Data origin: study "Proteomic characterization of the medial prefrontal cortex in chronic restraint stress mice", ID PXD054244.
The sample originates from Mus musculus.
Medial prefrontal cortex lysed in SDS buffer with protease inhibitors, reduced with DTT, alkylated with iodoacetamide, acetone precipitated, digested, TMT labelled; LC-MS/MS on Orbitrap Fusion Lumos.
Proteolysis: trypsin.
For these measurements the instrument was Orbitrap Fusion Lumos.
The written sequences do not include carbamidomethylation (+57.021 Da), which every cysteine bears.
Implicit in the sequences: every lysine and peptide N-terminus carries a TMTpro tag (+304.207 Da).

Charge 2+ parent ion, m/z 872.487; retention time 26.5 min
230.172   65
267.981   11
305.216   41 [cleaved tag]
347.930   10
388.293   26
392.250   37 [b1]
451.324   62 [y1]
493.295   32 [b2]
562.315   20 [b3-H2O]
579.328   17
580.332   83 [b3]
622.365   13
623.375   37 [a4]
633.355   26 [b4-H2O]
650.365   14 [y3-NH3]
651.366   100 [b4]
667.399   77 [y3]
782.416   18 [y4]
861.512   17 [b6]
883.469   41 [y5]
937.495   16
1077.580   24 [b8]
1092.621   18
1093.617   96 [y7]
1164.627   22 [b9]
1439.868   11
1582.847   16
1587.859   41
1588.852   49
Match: STSAPLTDSEK (prob. 0.99)
Chemical formula: C62[13C]14H128N14[15N]4O27
Share of listed intensity explained: 72%
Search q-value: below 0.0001
Precursor neutral mass: 1742.959 Da
Order not fixed by the main ion series: P5-L6